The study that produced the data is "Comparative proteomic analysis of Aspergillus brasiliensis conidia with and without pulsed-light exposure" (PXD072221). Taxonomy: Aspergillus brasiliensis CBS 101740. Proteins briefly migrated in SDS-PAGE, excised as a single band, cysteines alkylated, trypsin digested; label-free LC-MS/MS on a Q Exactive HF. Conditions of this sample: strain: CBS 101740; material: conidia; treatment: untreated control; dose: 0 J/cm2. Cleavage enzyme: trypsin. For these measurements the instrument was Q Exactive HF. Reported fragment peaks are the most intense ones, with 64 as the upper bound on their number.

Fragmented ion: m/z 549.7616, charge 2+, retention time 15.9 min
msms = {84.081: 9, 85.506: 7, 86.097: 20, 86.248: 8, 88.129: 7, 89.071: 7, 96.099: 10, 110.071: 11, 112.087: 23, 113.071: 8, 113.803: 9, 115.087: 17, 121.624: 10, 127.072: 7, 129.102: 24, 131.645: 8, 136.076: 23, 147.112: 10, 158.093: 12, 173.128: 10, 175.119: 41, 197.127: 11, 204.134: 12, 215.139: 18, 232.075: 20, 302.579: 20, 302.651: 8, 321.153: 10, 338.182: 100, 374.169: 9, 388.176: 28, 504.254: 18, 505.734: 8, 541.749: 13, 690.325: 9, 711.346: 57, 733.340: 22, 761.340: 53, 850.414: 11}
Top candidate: AC[Carbamidomethyl]RPFEYR (probable)
Calculated monoisotopic mass: 1097.5076 Da; Matched intensity: 59%; Cleavages seen: 4 of 7; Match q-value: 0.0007; Protein: HypA-like protein (ASPBRDRAFT_45694, A0A1L9UCH5); Residues: 440-447; Order not shown by the fragments: A1-C2, P4-E6
Peak identities: imm. R-NH3 (112.087), imm. Y (136.076), y1-NH3 (158.093), y1 (175.119), b2 (232.075), y2-NH3 (321.153), y2 (338.182), PFE internal (374.169), b3 (388.176), y7-NH3^2 (505.734), y5 (711.346), a6 (733.340), b6 (761.340), y6-NH3 (850.414)